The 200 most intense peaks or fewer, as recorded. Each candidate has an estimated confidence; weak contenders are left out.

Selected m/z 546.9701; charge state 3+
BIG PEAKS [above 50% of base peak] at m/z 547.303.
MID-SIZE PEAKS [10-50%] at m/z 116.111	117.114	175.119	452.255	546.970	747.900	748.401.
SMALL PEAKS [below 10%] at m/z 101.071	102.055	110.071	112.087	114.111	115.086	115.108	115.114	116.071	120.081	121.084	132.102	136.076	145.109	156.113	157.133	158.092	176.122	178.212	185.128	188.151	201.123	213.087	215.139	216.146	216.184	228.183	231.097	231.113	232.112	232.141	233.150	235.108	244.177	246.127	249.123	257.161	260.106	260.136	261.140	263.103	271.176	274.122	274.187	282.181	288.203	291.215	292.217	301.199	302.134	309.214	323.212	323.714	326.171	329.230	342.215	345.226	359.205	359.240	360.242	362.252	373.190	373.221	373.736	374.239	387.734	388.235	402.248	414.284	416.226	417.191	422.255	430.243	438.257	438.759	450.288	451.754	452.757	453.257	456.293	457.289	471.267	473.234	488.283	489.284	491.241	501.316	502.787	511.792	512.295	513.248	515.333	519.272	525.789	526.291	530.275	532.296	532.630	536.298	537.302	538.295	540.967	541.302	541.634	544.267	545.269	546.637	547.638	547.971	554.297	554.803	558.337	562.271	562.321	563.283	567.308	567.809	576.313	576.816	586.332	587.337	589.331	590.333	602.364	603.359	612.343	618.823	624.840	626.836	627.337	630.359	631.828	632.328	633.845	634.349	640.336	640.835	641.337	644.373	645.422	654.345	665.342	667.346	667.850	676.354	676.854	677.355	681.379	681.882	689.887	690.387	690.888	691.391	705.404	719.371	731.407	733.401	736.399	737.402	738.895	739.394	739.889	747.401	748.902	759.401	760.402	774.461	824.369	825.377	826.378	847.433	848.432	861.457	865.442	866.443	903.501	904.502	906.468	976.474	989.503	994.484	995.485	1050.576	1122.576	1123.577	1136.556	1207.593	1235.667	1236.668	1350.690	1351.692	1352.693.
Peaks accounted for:
y1: 175.12
y2: 288.20
y3: 359.24
y4: 488.28
y5: 589.33
y6: 736.40
y7: 865.44
y8: 994.48
y9++: 633.85
y10++: 690.39
b1: 260.14
b2: 373.22
b3: 645.42
b3++: 323.21
b4: 774.46
b4++: 387.73
b5: 903.50
b5++: 452.26
b6: 1050.58
b6++: 525.79
b7++: 576.31
b8++: 640.84
b9++: 676.35
y1-NH3: 158.09
y2-NH3: 271.18
y3-NH3: 342.22
y6-NH3: 719.37
y7-H2O: 847.43
y8-H2O: 976.47
y9-H2O++: 624.84
y10-H2O++: 681.38
b7-H2O++: 567.31
b8-H2O++: 631.83
b9-H2O++: 667.35
a1: 232.14
a2: 345.23
parent-H2O+++: 540.97
parent+++: 546.97
int(AL-CO): 157.13
int(AL): 185.13
int(TE-H2O): 213.09
int(TE): 231.10
int(FT-H2O): 231.11
int(FT): 249.12
int(TEA): 302.13
int(K[iTRAQ4plex]E): 402.25
int(LK[iTRAQ4plex]E): 515.33
int(LK[iTRAQ4plex]EE): 644.37
immonium E: 102.06
immonium R-NH3: 112.09
immonium F: 120.08
whole tag: 145.11
reporter ion: 114.11
reporter ion: 115.11
reporter ion: 115.11
reporter ion: 116.11
reporter ion: 117.11
immonium F isotope: 121.08
y1 isotope: 176.12
b1 isotope: 261.14
b3++ isotope: 323.71
y3 isotope: 360.24
b4++ isotope: 388.24
b5++ isotope: 452.76
b5++ 2nd isotope: 453.26
y4 isotope: 489.28
b6++ isotope: 526.29
parent-H2O+++ isotope: 541.30
parent-H2O+++ 2nd isotope: 541.63
b7-H2O++ isotope: 567.81
b7++ isotope: 576.82
y5 isotope: 590.33
b8-H2O++ isotope: 632.33
y9++ isotope: 634.35
b8++ isotope: 641.34
b9-H2O++ isotope: 667.85
b9++ isotope: 676.85
b9++ 2nd isotope: 677.36
y10-H2O++ isotope: 681.88
y10++ isotope: 690.89
y10++ 2nd isotope: 691.39
y6 isotope: 737.40
y7 isotope: 866.44
b5 isotope: 904.50
y8 isotope: 995.49
Best hit: [iTRAQ4plex]-DLK[iTRAQ4plex]EEFTEALR
Estimated confidence: 0.99
Mods: an iTRAQ 4-plex tag on the N-terminus and an iTRAQ 4-plex tag on K3 | Formula: C67[13C]6H119N17[15N]2O23 | Calculated mass: 1637.8868 Da | Explained intensity: 51% | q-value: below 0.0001 | Protein's organism: Mus musculus

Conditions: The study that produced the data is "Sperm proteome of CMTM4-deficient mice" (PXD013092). The biological source of the sample is Mus musculus. Experimental condition: material: sperm; itraq mix: Cmtm4 knockout and wild type. The protein sample was treated with trypsin for digestion. Analysis was carried out on Q Exactive.